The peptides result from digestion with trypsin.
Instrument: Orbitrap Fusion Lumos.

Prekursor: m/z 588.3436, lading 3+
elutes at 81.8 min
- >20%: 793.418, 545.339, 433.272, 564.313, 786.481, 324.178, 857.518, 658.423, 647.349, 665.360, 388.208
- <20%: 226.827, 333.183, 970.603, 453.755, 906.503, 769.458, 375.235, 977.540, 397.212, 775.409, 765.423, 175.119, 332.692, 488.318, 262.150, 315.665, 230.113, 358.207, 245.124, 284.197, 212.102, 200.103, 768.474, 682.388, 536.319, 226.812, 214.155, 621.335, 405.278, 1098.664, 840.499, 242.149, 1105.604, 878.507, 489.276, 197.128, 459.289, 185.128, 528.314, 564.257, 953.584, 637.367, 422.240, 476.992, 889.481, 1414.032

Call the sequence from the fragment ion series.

For the precursor at m/z 588.3436 in charge state 3+, the neutral mass is 1762.009 Da.

y fragments, read from the C-terminus, starting with one water and one proton (19.018):
y1 175.119: +156.101 = R
y2 262.150: +87.031 = S
y3 375.235: +113.085 = L/I
y4 488.318: +113.083 = L/I
y5 545.339: +57.021 = G
y6 658.423: +113.084 = L/I
y7 786.481: +128.058 = Q
y8 857.518: +71.037 = A
y9 970.603: +113.085 = L/I
y10 1098.664: +128.061 = Q
Last y ion to whole peptide (MH+): 664.35 = residues left unassigned

b-ion series, N-terminus onward, starting at 1.007 (a proton):
b1 433.272: +432.265 = Q with the terminal +304.21
b2 564.313: +131.041 = M
b3 665.360: +101.047 = T
b4 793.418: +128.058 = Q
b5 906.503: +113.085 = L/I
b6 977.540: +71.037 = A
b7 1105.604: +128.064 = Q

The peptide assignment is [+304.2071]-QMTQLAQLGLLSR, for which the calculated mass is 1762.010 Da. Note that the steps do not separate L from I.

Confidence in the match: confident
Annotated peaks: y(1) at 175.119, int. LA at 185.128, int. AQ at 200.103, int. TQ-H2O at 212.102, int. QL-CO at 214.155, int. TQ at 230.113, int. QL at 242.149, y(2)-NH3 at 245.124, y(2) at 262.150, int. LGL at 284.197, y(3)-NH3 at 358.207, y(3) at 375.235, a(1) at 405.278, b(1) at 433.272, y(4) at 488.318, y(5)-NH3 at 528.314, a(2) at 536.319, y(5) at 545.339, b(2) at 564.313, a(3) at 637.367, b(3)-H2O at 647.349, y(6) at 658.423, b(3) at 665.360, a(4) at 765.423, y(7)-H2O at 768.474, y(7)-NH3 at 769.458, b(4)-H2O at 775.409, y(7) at 786.481, b(4) at 793.418, y(8)-NH3 at 840.499, y(8) at 857.518, a(5) at 878.507, b(5)-NH3 at 889.481, b(5) at 906.503, y(9)-NH3 at 953.584, y(9) at 970.603, b(6) at 977.540, y(10) at 1098.664, b(7) at 1105.604